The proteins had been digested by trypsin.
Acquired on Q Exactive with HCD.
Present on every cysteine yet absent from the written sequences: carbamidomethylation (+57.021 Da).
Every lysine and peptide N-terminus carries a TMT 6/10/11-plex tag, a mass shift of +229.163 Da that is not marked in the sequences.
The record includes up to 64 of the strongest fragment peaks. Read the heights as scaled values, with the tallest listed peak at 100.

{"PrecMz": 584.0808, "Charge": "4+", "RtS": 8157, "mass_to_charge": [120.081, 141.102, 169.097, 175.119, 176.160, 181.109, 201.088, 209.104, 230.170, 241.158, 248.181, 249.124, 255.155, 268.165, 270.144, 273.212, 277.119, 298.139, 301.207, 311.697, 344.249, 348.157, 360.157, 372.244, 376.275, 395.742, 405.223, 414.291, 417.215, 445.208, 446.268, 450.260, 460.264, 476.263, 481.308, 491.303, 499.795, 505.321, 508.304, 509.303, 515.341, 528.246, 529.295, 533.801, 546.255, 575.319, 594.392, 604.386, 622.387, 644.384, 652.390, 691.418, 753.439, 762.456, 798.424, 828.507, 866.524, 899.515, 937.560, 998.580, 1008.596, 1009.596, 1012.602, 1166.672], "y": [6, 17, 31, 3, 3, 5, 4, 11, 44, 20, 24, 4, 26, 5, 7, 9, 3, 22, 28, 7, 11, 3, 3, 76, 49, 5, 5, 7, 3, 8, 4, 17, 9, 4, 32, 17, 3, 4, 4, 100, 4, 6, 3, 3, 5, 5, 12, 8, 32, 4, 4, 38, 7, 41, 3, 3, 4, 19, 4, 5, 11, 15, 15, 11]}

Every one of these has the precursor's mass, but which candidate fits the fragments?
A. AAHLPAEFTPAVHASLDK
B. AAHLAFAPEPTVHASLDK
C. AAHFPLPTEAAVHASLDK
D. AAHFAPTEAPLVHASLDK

Option A: AAHLPAEFTPAVHASLDK.

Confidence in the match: very strong, 99%
Assignments: 509.303 is b3, 372.244 is b2, 376.275 is y1, 230.170 is tag ion, 762.456 is y5, 691.418 is y4, 481.308 is a3, 622.387 is b4, 169.097 is int. PA, 301.207 is b1, 255.155 is b3²⁺, 298.139 is int. PAE, 899.515 is y6, 141.102 is int. PA-CO, 450.260 is y6²⁺, 491.303 is y2, 594.392 is a4, 1166.672 is y9, 209.104 is int. AH, 344.249 is a2, 460.264 is b7²⁺, 273.212 is a1, 604.386 is y3, 445.208 is int. PAEF, 311.697 is b4²⁺, 270.144 is int. TPA, 120.081 is imm. F, 268.165 is int. PAV, 405.223 is int. PAVH, 998.580 is y7, 395.742 is b6²⁺, 546.255 is int. PAEFT, 181.109 is int. AH-CO, 575.319 is b9-H2O²⁺, 249.124 is int. FT, 476.263 is int. PAVHA, 201.088 is int. AE, 277.119 is int. EF, 417.215 is int. FTPA, 348.157 is int. AEF, 533.801 is b8²⁺, 499.795 is y7²⁺